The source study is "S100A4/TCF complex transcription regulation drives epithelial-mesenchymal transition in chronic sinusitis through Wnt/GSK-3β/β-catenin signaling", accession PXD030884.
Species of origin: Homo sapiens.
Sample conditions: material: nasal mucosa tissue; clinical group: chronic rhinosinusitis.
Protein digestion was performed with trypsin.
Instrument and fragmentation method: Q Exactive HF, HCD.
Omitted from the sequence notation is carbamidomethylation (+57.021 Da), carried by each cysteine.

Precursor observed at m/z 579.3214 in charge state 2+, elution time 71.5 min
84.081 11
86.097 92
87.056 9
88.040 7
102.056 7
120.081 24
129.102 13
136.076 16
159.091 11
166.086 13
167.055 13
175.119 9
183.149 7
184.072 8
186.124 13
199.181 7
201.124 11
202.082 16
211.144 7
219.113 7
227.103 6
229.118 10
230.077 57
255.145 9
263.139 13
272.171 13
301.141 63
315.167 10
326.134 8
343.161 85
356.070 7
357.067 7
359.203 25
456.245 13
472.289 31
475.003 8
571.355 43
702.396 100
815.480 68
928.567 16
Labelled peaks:
  86.097 imm L/I
  87.056 a1
  88.040 imm D
  175.119 y1
  201.124 internal LS
  202.082 a2
  229.118 internal DL
  230.077 b2
  255.145 y2-NH3
  272.171 y2
  315.167 a3
  326.134 b3-NH3
  343.161 b3
  359.203 y3
  456.245 b4
  472.289 y4
  571.355 y5
  702.396 y6
  815.480 y7
  928.567 y8
Interpretation: NDLLMVLSPR (prob. 99%)
Monoisotopic mass: 1156.6274 Da
Intensity explained: 71%
Bonds covered: 8 of 9
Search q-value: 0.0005
From protein: Clathrin heavy chain 1 (CLTC, Q00610)
Position in protein: 1420-1429
Precursor neutral mass: 1156.628 Da
Cleavage: one end was not made by the enzyme
Order not shown by the fragments: N1-D2